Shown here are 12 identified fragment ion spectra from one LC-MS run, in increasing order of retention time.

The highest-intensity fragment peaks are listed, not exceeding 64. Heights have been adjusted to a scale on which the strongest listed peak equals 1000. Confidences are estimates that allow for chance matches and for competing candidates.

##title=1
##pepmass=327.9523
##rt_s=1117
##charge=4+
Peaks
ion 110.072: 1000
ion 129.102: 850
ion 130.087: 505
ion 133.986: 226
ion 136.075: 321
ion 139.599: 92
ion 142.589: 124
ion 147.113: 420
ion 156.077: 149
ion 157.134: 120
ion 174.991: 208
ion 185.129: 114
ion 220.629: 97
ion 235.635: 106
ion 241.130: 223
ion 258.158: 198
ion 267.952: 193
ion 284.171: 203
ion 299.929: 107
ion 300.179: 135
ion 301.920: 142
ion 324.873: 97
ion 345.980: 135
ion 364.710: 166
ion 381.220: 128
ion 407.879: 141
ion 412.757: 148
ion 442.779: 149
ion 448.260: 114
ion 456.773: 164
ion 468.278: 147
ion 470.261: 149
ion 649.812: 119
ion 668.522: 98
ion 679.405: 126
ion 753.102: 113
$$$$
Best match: TRVQSRLALHK
Reliability: 99%
Error: +1.1 ppm
Matched intensity: 60%
Precursor neutral mass: 1307.780 Da
Annotation: 110.072 imm H, 129.102 y1-H2O, 130.087 y1-NH3, 142.589 y2 2+, 147.113 y1, 157.134 internal-LA-CO, 185.129 internal-LA, 241.130 b2-NH3, 258.158 b2, 284.171 y2, 364.710 b6 2+, 412.757 y7 2+, 448.260 b8-NH3 2+, 456.773 b8 2+, 468.278 y8-NH3 2+

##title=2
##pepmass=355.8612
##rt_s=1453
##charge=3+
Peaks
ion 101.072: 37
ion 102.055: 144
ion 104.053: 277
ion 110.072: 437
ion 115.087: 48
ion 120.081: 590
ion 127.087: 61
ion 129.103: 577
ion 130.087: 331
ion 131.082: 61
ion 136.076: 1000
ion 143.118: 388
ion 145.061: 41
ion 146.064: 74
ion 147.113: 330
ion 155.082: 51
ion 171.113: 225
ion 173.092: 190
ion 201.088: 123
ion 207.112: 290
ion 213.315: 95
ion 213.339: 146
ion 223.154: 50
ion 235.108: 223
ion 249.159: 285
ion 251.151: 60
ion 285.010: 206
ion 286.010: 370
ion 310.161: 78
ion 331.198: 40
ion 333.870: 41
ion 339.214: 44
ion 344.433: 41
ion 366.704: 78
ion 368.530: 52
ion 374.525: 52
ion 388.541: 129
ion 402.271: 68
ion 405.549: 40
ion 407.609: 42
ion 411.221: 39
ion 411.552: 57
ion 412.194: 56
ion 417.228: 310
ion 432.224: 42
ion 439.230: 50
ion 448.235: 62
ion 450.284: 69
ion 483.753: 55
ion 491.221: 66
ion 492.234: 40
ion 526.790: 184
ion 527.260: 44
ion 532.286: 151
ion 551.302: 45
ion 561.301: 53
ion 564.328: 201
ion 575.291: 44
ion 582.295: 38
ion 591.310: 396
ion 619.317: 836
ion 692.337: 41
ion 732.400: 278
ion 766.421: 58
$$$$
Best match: VAYLSGGRDK
Reliability: 99%
Error: +0.3 ppm
Matched intensity: 51%
Precursor neutral mass: 1064.562 Da
Annotation: 129.103 y1-H2O, 130.087 y1-NH3, 136.076 imm Y, 143.118 a2, 145.061 internal-SG, 147.113 y1, 171.113 b2, 207.112 internal-AY-CO, 235.108 internal-AY, 310.161 y6 2+, 366.704 y7 2+, 439.230 y8-H2O 2+, 448.235 y8 2+, 483.753 y9 2+, 532.286 y5, 591.310 b6, 619.317 y6, 732.400 y7

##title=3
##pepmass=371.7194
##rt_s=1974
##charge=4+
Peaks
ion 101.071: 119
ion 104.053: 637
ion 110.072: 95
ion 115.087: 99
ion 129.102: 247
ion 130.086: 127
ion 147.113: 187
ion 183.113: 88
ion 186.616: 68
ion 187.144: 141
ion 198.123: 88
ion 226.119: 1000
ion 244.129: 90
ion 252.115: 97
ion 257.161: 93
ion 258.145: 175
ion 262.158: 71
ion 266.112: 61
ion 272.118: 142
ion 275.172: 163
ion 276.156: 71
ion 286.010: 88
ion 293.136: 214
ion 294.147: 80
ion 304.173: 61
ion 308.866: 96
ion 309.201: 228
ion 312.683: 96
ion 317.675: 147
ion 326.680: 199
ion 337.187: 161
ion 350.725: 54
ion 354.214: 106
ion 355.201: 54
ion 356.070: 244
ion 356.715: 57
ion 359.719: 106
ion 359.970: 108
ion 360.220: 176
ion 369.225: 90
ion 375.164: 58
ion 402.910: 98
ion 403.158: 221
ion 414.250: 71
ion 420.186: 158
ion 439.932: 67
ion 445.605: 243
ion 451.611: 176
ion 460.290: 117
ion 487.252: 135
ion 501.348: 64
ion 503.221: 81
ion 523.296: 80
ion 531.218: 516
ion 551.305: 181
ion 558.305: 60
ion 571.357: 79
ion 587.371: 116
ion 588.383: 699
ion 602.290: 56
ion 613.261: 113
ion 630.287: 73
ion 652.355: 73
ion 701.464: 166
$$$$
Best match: MGSIRHTISVRVK
Reliability: 90%
Error: +2.1 ppm
Matched intensity: 27%
Precursor neutral mass: 1482.848 Da
Annotation: 104.053 imm M, 110.072 imm H, 129.102 y1-H2O, 130.086 y1-NH3, 147.113 y1, 258.145 internal-GSI, 451.611 y12 3+, 501.348 y4, 571.357 y5-NH3, 588.383 y5, 701.464 y6

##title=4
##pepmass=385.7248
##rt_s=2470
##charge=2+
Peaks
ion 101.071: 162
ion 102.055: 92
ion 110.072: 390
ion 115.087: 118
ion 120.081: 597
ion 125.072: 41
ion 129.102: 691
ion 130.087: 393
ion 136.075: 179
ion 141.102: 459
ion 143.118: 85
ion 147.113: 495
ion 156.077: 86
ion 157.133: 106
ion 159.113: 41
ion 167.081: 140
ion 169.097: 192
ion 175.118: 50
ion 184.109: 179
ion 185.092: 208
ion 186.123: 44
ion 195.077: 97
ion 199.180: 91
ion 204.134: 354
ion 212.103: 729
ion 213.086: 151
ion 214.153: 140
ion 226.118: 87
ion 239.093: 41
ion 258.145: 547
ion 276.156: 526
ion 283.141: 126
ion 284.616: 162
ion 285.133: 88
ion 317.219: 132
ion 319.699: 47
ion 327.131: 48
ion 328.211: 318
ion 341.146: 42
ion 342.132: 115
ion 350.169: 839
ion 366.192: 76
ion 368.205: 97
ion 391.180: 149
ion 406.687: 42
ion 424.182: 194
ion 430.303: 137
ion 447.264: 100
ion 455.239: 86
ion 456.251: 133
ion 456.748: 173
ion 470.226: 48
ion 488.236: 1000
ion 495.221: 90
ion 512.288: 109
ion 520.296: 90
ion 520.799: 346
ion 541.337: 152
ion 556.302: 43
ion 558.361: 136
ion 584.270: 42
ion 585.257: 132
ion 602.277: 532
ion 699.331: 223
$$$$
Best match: DPQLLGK
Reliability: 99%
Error: +2.1 ppm
Matched intensity: 26%
Precursor neutral mass: 769.435 Da
Annotation: 101.071 imm Q, 129.102 y1-H2O, 130.087 y1-NH3, 147.113 y1, 185.092 a2, 186.123 y2-H2O, 195.077 b2-H2O, 204.134 y2, 213.086 b2, 317.219 y3, 319.699 y6-NH3 2+, 328.211 y6 2+, 341.146 b3, 430.303 y4, 541.337 y5-NH3, 558.361 y5

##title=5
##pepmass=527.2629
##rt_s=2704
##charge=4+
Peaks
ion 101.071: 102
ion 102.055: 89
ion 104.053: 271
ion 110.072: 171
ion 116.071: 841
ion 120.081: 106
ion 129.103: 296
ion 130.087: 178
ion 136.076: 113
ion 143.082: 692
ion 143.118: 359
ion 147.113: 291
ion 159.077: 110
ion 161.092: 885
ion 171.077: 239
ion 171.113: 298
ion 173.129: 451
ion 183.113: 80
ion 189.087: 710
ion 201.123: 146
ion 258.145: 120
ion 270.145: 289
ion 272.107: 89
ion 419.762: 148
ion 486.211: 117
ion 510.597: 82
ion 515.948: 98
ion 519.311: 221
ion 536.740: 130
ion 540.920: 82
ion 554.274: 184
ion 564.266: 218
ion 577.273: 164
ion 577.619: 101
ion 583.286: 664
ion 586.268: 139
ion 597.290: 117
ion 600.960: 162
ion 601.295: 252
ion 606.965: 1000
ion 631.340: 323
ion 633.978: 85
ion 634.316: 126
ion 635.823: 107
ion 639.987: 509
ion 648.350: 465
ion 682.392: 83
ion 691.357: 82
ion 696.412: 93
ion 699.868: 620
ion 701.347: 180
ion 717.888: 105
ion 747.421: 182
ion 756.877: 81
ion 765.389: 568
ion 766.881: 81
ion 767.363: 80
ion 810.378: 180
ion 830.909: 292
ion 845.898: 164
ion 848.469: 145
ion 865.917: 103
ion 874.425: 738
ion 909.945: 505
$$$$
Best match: STVASMMHRQETVECLRK
Reliability: 99%
Error: +2.1 ppm
Matched intensity: 71%
Precursor neutral mass: 2105.022 Da
Annotation: 101.071 imm Q, 102.055 imm E, 104.053 imm M, 110.072 imm H, 129.103 y1-H2O, 130.087 y1-NH3, 143.118 internal-VA-CO, 147.113 y1, 159.077 internal-AS, 161.092 a2, 171.077 b2-H2O, 171.113 internal-VA, 173.129 internal-TV-CO, 183.113 internal-TV-H2O, 189.087 b2, 201.123 internal-TV, 258.145 internal-VAS, 270.145 b3-H2O, 510.597 y12 3+, 519.311 y4, 554.274 y13 3+, 583.286 y14 3+, 606.965 y15 3+, 631.340 y10 2+, 639.987 y16 3+, 648.350 y5, 691.357 y11-NH3 2+, 699.868 y11 2+, 747.421 y6, 756.877 y12-NH3 2+, 765.389 y12 2+, 830.909 y13 2+, 848.469 y7, 865.917 y14-NH3 2+, 874.425 y14 2+, 909.945 y15 2+

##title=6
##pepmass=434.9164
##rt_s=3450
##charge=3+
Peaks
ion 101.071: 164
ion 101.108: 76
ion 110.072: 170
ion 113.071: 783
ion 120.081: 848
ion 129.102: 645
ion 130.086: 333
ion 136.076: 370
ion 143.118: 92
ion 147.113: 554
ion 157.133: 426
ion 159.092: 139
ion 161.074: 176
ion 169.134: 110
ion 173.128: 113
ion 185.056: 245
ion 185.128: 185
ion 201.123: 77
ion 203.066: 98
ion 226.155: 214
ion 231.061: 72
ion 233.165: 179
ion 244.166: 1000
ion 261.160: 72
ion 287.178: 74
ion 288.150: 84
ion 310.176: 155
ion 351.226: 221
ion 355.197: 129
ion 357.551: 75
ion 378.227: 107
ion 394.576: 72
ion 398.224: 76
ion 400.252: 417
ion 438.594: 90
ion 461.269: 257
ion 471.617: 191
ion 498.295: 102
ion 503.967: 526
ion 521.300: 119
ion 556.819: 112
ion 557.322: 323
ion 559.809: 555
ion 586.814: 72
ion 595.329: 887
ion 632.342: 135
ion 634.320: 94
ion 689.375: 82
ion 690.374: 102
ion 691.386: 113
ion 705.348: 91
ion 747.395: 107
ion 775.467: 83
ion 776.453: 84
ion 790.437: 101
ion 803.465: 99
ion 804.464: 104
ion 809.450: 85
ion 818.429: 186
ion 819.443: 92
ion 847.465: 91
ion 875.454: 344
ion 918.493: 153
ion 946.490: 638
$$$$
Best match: IAWRYQLQPK
Reliability: 99%
Error: +2.2 ppm
Matched intensity: 42%
Precursor neutral mass: 1301.727 Da
Annotation: 101.071 imm Q, 101.108 imm K, 129.102 y1-H2O, 130.086 y1-NH3, 136.076 imm Y, 147.113 y1, 157.133 a2, 159.092 imm W, 185.128 b2, 226.155 y2-H2O, 244.166 y2, 355.197 y3-NH3, 559.809 y8 2+, 586.814 y9-NH3 2+, 595.329 y9 2+, 690.374 b5, 790.437 a6, 818.429 b6

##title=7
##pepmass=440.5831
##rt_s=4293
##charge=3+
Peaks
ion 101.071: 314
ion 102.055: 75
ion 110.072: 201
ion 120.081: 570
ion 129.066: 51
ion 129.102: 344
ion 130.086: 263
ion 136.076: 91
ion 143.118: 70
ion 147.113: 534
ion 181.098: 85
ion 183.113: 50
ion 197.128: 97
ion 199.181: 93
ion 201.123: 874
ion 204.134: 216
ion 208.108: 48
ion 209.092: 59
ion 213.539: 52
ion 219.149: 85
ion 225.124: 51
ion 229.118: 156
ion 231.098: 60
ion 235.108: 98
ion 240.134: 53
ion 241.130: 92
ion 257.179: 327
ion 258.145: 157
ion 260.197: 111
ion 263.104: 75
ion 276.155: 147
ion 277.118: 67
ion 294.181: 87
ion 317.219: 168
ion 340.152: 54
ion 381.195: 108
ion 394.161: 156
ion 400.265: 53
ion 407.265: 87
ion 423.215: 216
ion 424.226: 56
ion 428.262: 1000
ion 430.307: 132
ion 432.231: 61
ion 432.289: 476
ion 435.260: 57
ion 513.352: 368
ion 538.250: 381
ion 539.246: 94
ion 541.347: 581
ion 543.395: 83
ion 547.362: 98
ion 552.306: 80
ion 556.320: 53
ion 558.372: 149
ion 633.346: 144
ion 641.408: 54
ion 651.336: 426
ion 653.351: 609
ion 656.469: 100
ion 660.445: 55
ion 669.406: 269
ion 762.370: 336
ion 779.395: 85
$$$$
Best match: TRLGIQLDFEK
Reliability: 99%
Error: +2.2 ppm
Matched intensity: 61%
Precursor neutral mass: 1318.727 Da
Annotation: 101.071 imm Q, 102.055 imm E, 120.081 imm F, 129.102 y1-H2O, 130.086 y1-NH3, 147.113 y1, 201.123 internal-LD-CO, 229.118 internal-LD, 235.108 internal-DF-CO, 241.130 b2-NH3, 258.145 y2-H2O, 263.104 internal-DF, 276.155 y2, 277.118 internal-FE, 381.195 y6-H2O 2+, 400.265 a4, 428.262 b4, 513.352 a5, 538.250 y4, 541.347 b5, 641.408 a6, 651.336 y5, 669.406 b6, 762.370 y6-NH3, 779.395 y6

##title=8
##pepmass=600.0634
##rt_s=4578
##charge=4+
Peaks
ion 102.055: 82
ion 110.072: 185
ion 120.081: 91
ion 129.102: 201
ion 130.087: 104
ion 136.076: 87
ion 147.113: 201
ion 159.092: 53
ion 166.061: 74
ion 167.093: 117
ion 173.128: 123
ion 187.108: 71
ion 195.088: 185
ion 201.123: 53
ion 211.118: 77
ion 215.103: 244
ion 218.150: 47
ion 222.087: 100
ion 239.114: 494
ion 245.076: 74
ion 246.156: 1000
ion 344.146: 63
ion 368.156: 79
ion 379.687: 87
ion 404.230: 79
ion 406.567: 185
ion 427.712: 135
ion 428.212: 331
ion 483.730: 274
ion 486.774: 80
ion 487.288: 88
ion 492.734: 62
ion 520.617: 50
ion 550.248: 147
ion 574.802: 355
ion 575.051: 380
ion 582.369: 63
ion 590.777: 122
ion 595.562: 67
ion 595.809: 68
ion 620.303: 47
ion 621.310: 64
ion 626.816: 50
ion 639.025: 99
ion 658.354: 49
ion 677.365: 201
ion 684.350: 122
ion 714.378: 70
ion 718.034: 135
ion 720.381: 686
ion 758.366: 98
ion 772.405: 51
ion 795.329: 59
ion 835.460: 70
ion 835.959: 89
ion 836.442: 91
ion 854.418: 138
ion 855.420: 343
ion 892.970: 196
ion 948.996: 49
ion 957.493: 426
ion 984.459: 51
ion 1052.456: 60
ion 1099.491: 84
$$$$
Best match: THEDILENLDARRFQVVDAR
Reliability: 90%
Error: +2.0 ppm
Matched intensity: 53%
Precursor neutral mass: 2396.224 Da
Annotation: 102.055 imm E, 110.072 imm H, 120.081 imm F, 187.108 internal-VD-CO, 211.118 a2, 215.103 internal-VD, 239.114 b2, 245.076 internal-ED, 246.156 y2, 368.156 b3, 406.567 y10 3+, 486.774 y8-H2O 2+, 520.617 y13 3+, 574.802 y19 4+, 575.051 y19 4+ 13C, 590.777 b10 2+, 595.562 p-H2O 4+, 595.809 p-NH3 4+, 639.025 y16 3+, 658.354 y11-NH3 2+, 677.365 y17 3+, 718.034 b18 3+, 720.381 y18 3+, 836.442 y14-NH3 2+, 892.970 y15-NH3 2+

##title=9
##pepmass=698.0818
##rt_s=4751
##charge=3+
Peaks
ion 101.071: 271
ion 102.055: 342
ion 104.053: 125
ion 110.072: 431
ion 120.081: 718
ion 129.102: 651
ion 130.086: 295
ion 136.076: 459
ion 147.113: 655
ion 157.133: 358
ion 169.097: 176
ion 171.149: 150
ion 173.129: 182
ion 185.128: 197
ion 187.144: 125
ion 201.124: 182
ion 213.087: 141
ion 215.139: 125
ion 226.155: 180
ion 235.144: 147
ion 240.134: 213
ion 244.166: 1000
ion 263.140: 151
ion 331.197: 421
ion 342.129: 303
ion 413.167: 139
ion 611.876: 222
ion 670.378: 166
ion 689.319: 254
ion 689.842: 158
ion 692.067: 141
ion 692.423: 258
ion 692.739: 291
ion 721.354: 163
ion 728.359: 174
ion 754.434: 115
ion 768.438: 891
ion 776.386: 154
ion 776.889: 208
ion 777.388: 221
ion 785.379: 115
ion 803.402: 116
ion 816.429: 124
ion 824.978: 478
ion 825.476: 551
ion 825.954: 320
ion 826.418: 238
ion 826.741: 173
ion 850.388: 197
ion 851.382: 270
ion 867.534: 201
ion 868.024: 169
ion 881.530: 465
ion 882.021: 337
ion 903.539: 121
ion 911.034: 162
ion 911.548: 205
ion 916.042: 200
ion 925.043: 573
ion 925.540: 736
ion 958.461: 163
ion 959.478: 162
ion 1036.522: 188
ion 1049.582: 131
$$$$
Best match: RINSRLNVVGIPSEIISPK
Reliability: 90%
Error: +3.4 ppm
Matched intensity: 43%
Precursor neutral mass: 2091.224 Da
Annotation: 102.055 imm E, 129.102 y1-H2O, 130.086 y1-NH3, 147.113 y1, 226.155 y2-H2O, 244.166 y2, 331.197 y3, 611.876 b11 2+, 692.067 p-H2O 3+, 768.438 b14 2+, 824.978 b15 2+, 825.476 b15 2+ 13C, 881.530 b16 2+, 916.042 b17-H2O 2+, 925.043 b17 2+, 925.540 b17 2+ 13C

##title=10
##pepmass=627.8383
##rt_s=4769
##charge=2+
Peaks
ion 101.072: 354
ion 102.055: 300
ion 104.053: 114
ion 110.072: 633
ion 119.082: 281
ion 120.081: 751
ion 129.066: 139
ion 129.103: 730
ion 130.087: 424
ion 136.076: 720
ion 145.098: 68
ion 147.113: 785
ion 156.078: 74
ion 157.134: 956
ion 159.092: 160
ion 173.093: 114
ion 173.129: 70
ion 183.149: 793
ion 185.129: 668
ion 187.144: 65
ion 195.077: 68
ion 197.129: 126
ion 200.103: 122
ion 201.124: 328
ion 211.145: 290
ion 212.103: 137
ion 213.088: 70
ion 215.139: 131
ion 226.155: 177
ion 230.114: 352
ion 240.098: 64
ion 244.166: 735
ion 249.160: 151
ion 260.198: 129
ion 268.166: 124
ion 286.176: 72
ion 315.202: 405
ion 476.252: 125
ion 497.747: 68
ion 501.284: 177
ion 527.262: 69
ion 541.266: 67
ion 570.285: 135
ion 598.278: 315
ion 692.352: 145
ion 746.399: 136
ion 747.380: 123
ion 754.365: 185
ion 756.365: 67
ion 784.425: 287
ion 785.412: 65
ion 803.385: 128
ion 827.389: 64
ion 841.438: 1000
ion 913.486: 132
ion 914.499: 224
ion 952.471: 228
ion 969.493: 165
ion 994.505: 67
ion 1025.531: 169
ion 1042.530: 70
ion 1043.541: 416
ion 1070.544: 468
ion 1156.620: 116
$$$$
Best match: ALTQGPWWAPK
Reliability: 99%
Error: +5.1 ppm
Matched intensity: 46%
Precursor neutral mass: 1253.662 Da
Annotation: 101.072 imm Q, 129.103 y1-H2O, 130.087 y1-NH3, 147.113 y1, 157.134 a2, 159.092 imm W, 185.129 b2, 226.155 y2-H2O, 244.166 y2, 268.166 b3-H2O, 286.176 b3, 315.202 y3, 501.284 y4, 527.262 y9-NH3 2+, 841.438 y7, 952.471 y8-NH3, 969.493 y8, 1070.544 y9

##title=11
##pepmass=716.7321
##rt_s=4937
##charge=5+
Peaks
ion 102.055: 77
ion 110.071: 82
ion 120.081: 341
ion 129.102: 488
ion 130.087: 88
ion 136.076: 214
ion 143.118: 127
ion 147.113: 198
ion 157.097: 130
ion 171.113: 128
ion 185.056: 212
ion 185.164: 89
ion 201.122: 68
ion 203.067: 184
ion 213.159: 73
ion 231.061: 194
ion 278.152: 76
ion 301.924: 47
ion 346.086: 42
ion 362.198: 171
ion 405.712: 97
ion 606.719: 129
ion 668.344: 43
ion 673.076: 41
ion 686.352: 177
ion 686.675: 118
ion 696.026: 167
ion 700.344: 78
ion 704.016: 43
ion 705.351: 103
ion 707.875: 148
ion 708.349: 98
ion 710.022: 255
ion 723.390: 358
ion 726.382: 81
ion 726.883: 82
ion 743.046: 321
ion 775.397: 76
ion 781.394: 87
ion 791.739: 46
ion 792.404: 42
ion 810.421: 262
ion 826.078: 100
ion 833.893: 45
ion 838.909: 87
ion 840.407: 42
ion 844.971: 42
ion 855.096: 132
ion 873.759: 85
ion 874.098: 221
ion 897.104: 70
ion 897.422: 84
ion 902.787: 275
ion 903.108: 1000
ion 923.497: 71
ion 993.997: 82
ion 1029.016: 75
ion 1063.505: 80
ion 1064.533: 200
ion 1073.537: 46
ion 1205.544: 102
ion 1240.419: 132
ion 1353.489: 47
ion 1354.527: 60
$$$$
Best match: DDDSNFHM(ox)DFIVAASNLRAENYDISPADRHK
Reliability: 90%
Error: +3.4 ppm
Matched intensity: 52%
Precursor neutral mass: 3578.624 Da
Annotation: 102.055 imm E, 110.071 imm H, 120.081 imm F, 129.102 y1-H2O, 130.087 y1-NH3, 136.076 imm Y, 143.118 internal-VA-CO, 147.113 y1, 171.113 internal-VA, 185.164 internal-IV-CO, 201.122 internal-IS, 203.067 a2, 213.159 internal-IV, 231.061 b2, 278.152 y4 2+, 346.086 b3, 362.198 y6 2+, 405.712 y7 2+, 686.352 y18 3+, 710.022 y19 3+, 723.390 y6, 743.046 y20 3+, 792.404 y7-H2O, 810.421 y7, 923.497 y8, 1029.016 y18 2+, 1064.533 y19 2+, 1240.419 b10, 1353.489 b11

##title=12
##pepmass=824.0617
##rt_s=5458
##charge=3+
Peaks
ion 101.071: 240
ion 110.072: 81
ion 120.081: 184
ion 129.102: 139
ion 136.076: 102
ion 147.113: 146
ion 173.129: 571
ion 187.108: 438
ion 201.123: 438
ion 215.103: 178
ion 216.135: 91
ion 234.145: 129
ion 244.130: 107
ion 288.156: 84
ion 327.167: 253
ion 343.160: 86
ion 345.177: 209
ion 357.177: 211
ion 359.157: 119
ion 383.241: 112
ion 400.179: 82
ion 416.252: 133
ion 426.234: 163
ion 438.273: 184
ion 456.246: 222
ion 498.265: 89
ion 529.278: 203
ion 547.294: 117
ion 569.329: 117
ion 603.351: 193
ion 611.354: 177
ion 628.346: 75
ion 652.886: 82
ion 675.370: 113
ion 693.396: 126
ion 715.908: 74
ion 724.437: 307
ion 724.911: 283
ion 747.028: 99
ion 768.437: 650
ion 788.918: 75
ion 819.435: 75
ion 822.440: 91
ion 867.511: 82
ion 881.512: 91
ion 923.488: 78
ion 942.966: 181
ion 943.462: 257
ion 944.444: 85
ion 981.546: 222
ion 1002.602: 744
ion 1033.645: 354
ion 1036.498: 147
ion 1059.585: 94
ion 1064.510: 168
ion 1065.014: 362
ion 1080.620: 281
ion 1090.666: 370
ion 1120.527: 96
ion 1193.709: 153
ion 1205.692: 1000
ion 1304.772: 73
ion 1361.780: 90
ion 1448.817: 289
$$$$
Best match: DVQGWGENDRGVSFTFGADVVSK
Reliability: 90%
Error: +2.9 ppm
Matched intensity: 23%
Precursor neutral mass: 2469.163 Da
Annotation: 101.071 imm Q, 120.081 imm F, 129.102 y1-H2O, 147.113 y1, 187.108 a2, 215.103 b2, 216.135 y2-H2O, 234.145 y2, 343.160 b3, 400.179 b4, 675.370 y7, 822.440 y8, 923.488 y9, 942.966 y18 2+, 943.462 y18 2+ 13C, 1064.510 y20 2+, 1065.014 y20 2+ 13C
Likely interfering peptide: DIQVIVNVPPTVQAR/2 at m/z 824.98, with 357.177 b3, 456.246 b4, 569.329 b5, 768.437 y7, 867.511 y8, 881.512 b8, 981.546 y9, 1080.620 y10, 1193.709 y11

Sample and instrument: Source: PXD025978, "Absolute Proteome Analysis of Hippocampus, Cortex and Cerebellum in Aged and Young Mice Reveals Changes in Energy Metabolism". Biological source: Mus musculus. Sample conditions: strain: C57BL/10J; extract: SDS lysate, MED FASP LysC and trypsin digest. Enzyme: trypsin. Recorded with HCD fragmentation (instrument: Q Exactive HF).